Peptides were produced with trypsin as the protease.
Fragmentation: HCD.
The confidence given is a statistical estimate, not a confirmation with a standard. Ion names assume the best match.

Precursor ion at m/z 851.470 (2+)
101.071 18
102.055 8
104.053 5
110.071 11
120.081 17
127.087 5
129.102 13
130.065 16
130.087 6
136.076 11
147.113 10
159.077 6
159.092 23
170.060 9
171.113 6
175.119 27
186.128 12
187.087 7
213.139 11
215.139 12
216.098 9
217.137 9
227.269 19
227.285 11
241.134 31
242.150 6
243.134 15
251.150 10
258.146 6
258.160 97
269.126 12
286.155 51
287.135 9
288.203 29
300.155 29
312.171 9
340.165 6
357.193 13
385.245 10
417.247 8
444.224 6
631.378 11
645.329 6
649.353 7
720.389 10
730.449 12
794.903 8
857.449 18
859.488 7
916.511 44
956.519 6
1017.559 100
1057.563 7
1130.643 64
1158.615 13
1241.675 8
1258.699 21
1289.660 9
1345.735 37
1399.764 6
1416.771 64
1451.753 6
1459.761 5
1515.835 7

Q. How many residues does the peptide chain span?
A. 15 amino acid residues.

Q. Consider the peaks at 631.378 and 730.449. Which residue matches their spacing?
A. The difference is 99.071, which corresponds to valine (V), residue mass 99.068.

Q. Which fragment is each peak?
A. 175.119 [y1], 288.203 [y2], 417.247 [y3], 631.378 [y5], 730.449 [y6], 859.488 [y7], 916.511 [y8], 1017.559 [y9], 1130.643 [y10], 1258.699 [y11], 1345.735 [y12], 1416.771 [y13], 1515.835 [y14], 286.155 [b2], 357.193 [b3], 444.224 [b4], 1241.675 [y11-NH3], 258.160 [a2], 159.077 [internal AS], 171.113 [internal VA], 215.139 [internal IT], 216.098 [internal SQ], 242.150 [internal QI], 243.134 [internal LE], 258.146 [internal VAS], 269.126 [internal ASQ-H2O], 287.135 [internal ASQ], 101.071 [immonium Q], 102.055 [immonium E], 159.092 [immonium W]

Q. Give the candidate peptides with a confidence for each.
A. {"WVASQITGEVTLELR": 0.90}

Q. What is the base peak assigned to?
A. What appears at m/z 1017.559 is y9, namely the last 9 residues (TGEVTLELR), charge 1+.

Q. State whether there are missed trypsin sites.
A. No site was missed.